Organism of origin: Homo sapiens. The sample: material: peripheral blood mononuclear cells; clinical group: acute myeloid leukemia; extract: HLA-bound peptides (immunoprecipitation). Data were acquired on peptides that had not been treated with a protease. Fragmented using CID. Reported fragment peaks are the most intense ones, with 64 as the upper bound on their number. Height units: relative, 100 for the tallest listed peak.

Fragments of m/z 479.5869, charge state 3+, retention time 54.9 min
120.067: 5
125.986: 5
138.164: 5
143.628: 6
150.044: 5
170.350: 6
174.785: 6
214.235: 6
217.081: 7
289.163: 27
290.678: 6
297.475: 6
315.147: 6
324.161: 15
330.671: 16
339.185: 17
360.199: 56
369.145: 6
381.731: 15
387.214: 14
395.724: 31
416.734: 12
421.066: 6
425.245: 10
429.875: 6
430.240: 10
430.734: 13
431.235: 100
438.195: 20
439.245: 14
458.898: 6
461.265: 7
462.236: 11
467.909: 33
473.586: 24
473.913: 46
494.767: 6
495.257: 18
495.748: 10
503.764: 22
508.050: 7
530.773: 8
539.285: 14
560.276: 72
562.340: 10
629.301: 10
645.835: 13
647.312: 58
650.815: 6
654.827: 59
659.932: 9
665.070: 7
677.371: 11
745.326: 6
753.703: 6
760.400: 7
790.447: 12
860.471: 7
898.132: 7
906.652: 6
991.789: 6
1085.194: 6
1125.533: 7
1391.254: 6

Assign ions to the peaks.
289.163	y(2)
360.199	y(3)
431.235	y(4)
560.276	y(5)
647.312	y(6)
324.161	y(6)^2+
760.400	y(7)
654.827	y(12)^2+
562.340	b(5)
677.371	b(6)
339.185	b(6)^2+
790.447	b(7)
395.724	b(7)^2+
439.245	b(8)^2+
503.764	b(9)^2+
539.285	b(10)^2+
629.301	y(6)-18
645.835	y(12)-18^2+
330.671	b(6)-17^2+
387.214	b(7)-17^2+
430.240	b(8)-18^2+
430.734	b(8)-17^2+
494.767	b(9)-18^2+
495.257	b(9)-17^2+
530.773	b(10)-17^2+
473.586	p-18^3+
473.913	p-17^3+
217.081	internal SE
462.236	internal KFAD

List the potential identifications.
#1 KSKFADLSEAANR (confident, 99%)